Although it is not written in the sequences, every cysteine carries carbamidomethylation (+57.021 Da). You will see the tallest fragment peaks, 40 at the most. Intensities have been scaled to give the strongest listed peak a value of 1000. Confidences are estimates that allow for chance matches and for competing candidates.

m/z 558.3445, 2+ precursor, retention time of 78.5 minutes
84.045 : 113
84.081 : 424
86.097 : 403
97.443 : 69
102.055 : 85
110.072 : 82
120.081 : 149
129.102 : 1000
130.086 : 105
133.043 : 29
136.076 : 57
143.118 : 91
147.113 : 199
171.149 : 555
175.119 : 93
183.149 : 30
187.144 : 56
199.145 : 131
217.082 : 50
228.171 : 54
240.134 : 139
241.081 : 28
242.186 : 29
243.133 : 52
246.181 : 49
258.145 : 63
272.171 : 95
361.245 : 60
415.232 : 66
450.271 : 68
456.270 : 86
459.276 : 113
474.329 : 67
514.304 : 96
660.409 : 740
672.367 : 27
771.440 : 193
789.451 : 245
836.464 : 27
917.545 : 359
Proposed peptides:
  VVKEPLGFVK, 99%
Mods: none
Theoretical neutral mass: 1114.6750 Da
Precursor error: -0.5 ppm
Matched intensity: 84%
Cleavages seen: 6 of 9
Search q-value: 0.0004
Order not fixed by the main ion series: P5-L6, G7-F8
Peak labels:
129.102 → y1-H2O+
660.409 → y6+
171.149 → a2+
84.081 → imm K-NH3
86.097 → imm L/I
917.545 → y8+
789.451 → y7+
147.113 → y1+
771.440 → y7-H2O+
120.081 → imm F
240.134 → internal-KE-H2O
199.145 → b2+
84.045 → imm E-H2O
459.276 → y8++
130.086 → y1-NH3+
514.304 → internal-PLGFV
102.055 → imm E
450.271 → y4+
415.232 → internal-PLGF
258.145 → internal-KE
228.171 → y2-H2O+
246.181 → y2+

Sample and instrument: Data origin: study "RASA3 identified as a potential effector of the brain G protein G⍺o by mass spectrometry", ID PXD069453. Organism of origin: Mus musculus. Experimental condition: material: whole brain lysate immunoprecipitate; treatment: anti-Gαo IP, GDP; dose: 100 µM nucleotide; extract: gel plug in-gel tryptic digest. The peptides come from proteins digested with trypsin. Fragmentation by HCD; spectra measured on Q Exactive Plus.